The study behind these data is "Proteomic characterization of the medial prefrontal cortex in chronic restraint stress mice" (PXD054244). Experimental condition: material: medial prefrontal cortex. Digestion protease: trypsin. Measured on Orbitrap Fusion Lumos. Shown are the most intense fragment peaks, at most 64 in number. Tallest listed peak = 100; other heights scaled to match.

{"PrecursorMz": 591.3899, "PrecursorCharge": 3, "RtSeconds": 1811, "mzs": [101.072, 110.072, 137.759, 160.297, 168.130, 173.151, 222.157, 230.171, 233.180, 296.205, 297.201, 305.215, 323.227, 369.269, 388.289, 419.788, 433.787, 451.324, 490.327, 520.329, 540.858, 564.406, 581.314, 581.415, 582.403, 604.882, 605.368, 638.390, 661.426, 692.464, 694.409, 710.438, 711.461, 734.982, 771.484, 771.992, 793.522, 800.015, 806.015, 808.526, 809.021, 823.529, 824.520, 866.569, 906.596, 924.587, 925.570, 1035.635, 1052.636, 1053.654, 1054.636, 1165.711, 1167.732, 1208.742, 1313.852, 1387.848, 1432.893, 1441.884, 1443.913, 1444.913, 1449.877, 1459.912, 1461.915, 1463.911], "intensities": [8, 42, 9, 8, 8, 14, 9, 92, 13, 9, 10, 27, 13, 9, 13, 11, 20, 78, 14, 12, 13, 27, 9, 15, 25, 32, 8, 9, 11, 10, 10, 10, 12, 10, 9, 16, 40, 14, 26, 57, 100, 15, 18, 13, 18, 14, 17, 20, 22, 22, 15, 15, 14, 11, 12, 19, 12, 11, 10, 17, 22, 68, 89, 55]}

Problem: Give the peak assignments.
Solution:
101.072  Imm-Q
305.215  intact tag
369.269  b1(2+)
433.787  b2(2+)
451.324  y1
490.327  b3(2+)
540.858  b4(2+)
564.406  y2
604.882  b5(2+)
661.426  b6(2+)
692.464  y3
793.522  y4
866.569  b2
906.596  y5
1035.635  y6
1208.742  b5

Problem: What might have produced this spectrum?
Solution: [+304.2071]-K[+304.2071]ELTQIK[+304.2071]
Reliability: 99%
Next best: n/a

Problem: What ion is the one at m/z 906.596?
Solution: At m/z 906.596: y5, corresponding to the last 5 residues (LTQIK), charge 1+.